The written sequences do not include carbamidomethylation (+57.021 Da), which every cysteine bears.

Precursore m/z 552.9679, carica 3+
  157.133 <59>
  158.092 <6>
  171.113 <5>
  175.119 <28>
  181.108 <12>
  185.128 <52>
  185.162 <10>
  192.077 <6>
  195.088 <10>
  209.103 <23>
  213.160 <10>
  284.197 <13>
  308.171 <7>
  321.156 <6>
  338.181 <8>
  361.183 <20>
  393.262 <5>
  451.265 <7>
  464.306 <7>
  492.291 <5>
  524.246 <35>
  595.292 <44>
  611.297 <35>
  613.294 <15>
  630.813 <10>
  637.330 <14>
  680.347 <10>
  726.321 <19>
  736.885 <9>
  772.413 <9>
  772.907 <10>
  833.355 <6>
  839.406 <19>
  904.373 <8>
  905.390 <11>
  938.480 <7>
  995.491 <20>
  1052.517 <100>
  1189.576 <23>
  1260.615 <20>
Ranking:
1) IALVAHGGVLDCLYR (99%)
Calculated monoisotopic mass: 1655.8817 Da | Intensity explained: 79% | Bond coverage: 14 of 14 | Source protein: Phosphoglycerate mutase 2 protein (gpmB, Q1LRC0) | Taxon: Cupriavidus metallidurans | Neutral mass: 1655.882 Da
Fragment matches:
  157.133 a2
  158.092 y1-NH3
  171.113 internal VA
  175.119 y1
  181.108 internal AH-CO
  185.128 b2
  195.088 internal HG
  209.103 internal AH
  213.160 internal LV
  284.197 internal ALV
  308.171 internal VAH
  321.156 y2-NH3
  338.181 y2
  451.265 y3
  595.292 y10++
  611.297 y4
  630.813 y11++
  680.347 y12++
  726.321 y5
  736.885 y13++
  772.413 y14++
  839.406 y6
  938.480 y7
  995.491 y8
  1052.517 y9
  1189.576 y10
  1260.615 y11

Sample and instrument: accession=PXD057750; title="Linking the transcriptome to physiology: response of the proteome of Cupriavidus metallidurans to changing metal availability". The sample was prepared from Cupriavidus metallidurans CH34. Sample details: medium: Tris-buffered mineral salt medium with sodium gluconate. The protein sample was treated with trypsin for digestion. Precursors were fragmented using HCD; instrument: Orbitrap Exploris 480.